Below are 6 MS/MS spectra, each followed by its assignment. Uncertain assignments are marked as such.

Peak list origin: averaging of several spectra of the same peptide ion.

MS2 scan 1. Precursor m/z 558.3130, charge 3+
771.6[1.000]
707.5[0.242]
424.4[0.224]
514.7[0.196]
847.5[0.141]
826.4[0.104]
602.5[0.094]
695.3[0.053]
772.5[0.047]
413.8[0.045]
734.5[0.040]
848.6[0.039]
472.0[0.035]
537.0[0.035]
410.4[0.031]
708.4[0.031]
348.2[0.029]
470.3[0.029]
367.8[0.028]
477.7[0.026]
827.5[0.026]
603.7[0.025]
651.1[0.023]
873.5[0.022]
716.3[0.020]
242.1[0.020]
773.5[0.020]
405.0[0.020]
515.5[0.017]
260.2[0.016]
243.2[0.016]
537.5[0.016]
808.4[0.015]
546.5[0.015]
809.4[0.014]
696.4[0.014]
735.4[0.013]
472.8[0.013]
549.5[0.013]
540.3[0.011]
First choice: YRFPAVLPQMPLQL (firm, 99%)
Chemical formula: C80H125N19O18S
Matched intensity: 74%
Species: Gallus gallus
Identified fragments: b13++ = 771.6; b12++ = 707.5; b7++ = 424.4; b7+ = 847.5; y7+ = 826.4; b10++ = 602.5; b6+ = 734.5; b7+ isotope = 848.6; b9++ = 537.0; y4+ = 470.3; b6++ = 367.8; y7+ isotope = 827.5; b11++ = 651.1; b6-H2O+ = 716.3; y2-H2O+ = 242.1; b6+ isotope = 735.4

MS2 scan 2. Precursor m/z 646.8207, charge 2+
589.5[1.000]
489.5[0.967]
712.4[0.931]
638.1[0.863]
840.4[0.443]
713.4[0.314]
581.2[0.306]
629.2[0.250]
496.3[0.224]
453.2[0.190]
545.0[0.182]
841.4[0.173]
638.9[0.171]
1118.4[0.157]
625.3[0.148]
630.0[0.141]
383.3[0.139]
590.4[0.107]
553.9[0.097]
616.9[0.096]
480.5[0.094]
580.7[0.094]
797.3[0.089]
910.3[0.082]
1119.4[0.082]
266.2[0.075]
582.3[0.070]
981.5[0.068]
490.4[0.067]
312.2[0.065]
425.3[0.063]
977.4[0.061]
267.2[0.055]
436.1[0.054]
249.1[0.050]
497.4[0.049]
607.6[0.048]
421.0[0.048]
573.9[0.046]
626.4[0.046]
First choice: DAEHKSEIAHR (firm, 99%)
Chemical formula: C53H85N19O19
Matched intensity: 85%
Species: Gallus gallus
Identified fragments: y10++ = 589.5; y8++ = 489.5; y6+ = 712.4; parent-H2O++ = 638.1; y7+ = 840.4; y6+ isotope = 713.4; b5+ = 581.2; y4+ = 496.3; b4+ = 453.2; y9-H2O++ = 545.0; y7+ isotope = 841.4; b10+ = 1118.4; y5+ = 625.3; y3+ = 383.3; y9++ = 553.9; y8-H2O++ = 480.5; b7+ = 797.3; b8+ = 910.3; b10+ isotope = 1119.4; b5+ isotope = 582.3; b9+ = 981.5; y2+ = 312.2; a4+ = 425.3; y8+ = 977.4; b4-NH3+ = 436.1; y4+ isotope = 497.4; y7++ = 421.0; y5+ isotope = 626.4

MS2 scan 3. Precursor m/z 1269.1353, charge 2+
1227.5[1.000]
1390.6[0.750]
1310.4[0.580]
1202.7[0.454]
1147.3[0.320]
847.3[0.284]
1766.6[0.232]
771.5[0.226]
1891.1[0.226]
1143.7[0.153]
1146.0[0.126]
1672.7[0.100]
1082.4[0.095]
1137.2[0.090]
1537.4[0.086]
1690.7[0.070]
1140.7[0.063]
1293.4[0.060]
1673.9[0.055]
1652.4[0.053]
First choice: ATLVC(cam)LINDFYPSPVTVDWVID (good, 90%)
Chemical formula: C118H177N25O35S
Matched intensity: 79%
Species: Gallus gallus
Identified fragments: y11+ = 1227.5; y12+ = 1390.6; b11+ = 1310.4; b10+ = 1147.3; y7+ = 847.3; y15+ = 1766.6; b7+ = 771.5; b17+ = 1891.1; b15-H2O+ = 1672.7; y13+ = 1537.4; b15+ = 1690.7; b11-NH3+ = 1293.4; y14+ = 1652.4

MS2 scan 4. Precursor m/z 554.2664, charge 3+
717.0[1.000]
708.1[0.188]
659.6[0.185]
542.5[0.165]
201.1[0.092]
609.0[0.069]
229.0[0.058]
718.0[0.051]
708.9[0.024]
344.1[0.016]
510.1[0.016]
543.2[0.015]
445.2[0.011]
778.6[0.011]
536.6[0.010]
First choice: DLDTDGC(cam)LSHILSSK (tentative, 60%); or anything else (tentative, 40%)
Identified fragments: y13++ = 717.0; y13-H2O++ = 708.1; y12++ = 659.6; y10-H2O++ = 542.5; a2+ = 201.1; y11++ = 609.0; b2+ = 229.0; b3+ = 344.1; b4+ = 445.2

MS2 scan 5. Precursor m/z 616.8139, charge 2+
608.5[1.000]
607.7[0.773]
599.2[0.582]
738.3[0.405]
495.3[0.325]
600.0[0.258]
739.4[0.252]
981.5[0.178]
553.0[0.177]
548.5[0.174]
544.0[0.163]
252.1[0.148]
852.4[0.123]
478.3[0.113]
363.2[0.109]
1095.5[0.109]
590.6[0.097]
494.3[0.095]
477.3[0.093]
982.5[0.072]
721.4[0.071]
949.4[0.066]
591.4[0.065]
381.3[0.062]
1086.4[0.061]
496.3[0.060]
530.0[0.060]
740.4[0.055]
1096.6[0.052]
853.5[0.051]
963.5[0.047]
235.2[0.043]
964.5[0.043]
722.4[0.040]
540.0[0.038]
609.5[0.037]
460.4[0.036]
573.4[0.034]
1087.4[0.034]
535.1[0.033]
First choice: HNELLMPNHK (firm, 99%)
Chemical formula: C53H85N17O15S
Matched intensity: 58%
Species: Gallus gallus
Identified fragments: parent-H2O++ = 607.7; b6+ = 738.3; y4+ = 495.3; y6+ = 739.4; y8+ = 981.5; y9++ = 548.5; b9++ = 544.0; b2+ = 252.1; y7+ = 852.4; y4-NH3+ = 478.3; b3-H2O+ = 363.2; y9+ = 1095.5; b4+ = 494.3; y4-H2O+ or b4-NH3+ = 477.3; y8+ isotope = 982.5; b8+ = 949.4; b9+ = 1086.4; y4+ isotope = 496.3; y6+ isotope = 740.4; y9+ isotope = 1096.6; y7+ isotope = 853.5; y8-H2O+ = 963.5; b2-NH3+ = 235.2; b9+ isotope = 1087.4

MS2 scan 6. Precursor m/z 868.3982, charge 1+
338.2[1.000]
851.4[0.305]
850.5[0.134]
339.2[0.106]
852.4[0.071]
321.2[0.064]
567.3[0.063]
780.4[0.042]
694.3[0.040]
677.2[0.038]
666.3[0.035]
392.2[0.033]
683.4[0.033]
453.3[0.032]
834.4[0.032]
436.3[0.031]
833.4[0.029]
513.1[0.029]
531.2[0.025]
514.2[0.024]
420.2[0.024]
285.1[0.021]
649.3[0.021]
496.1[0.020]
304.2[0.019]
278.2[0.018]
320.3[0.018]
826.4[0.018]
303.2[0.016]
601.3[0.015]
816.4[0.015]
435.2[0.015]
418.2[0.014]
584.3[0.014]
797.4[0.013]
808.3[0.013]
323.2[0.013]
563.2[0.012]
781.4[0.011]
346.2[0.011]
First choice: ANVMDYR (firm, 99%)
Chemical formula: C36H57N11O12S
Matched intensity: 58%
Species: Gallus gallus
Identified fragments: y2+ = 338.2; parent-NH3+ = 851.4; parent-H2O+ = 850.5

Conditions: Sample from Gallus gallus. Tandem mass spectra were obtained by CID. MS2 resolution: low (0.5 m/z tolerance).